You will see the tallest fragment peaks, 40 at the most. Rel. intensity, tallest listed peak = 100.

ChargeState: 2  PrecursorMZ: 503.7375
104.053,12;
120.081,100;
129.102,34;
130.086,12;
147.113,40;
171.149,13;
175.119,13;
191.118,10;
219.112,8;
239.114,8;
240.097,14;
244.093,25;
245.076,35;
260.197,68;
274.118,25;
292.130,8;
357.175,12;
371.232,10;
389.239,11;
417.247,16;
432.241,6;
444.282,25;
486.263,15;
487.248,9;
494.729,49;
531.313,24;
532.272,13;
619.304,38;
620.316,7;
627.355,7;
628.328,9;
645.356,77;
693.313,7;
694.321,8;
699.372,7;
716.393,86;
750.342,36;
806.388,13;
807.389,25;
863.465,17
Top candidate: QQMSDLER
Chance of being right: 99%
Calculated mass: 1005.4549 Da; Mass error: +5.5 ppm; Share of listed intensity explained: 21%; Cleavages seen: 5 of 7; Source protein: Threonine--tRNA ligase (thrS, B2UMJ4); Precursor neutral mass: 1005.460 Da; Residues the ladder does not order: L6-E7
Identified fragments: 494.729 precursor-H2O^2 | 619.304 y5 | 750.342 y6 | 417.247 y3 | 240.097 b2-NH3 | 532.272 y4 | 175.119 y1 | 104.053 Imm-M | 239.114 b2-H2O
Likely also present: GSFANSPTVK/2 at m/z 504.26, with 147.113 y1 | 292.130 b3 | 444.282 y4 | 531.313 y5 | 645.356 y6 | 716.393 y7 | 863.465 y8

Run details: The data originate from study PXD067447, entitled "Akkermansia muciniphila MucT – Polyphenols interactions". The origin of the sample is Akkermansia muciniphila ATCC BAA-835. Sample conditions: strain: MucT (ATCC BAA-835); material: cells; medium: basal medium; treatment: vehicle control; time: 21 h. For digestion, trypsin was used. Acquisition details: instrument Orbitrap Exploris 480, fragmentation HCD.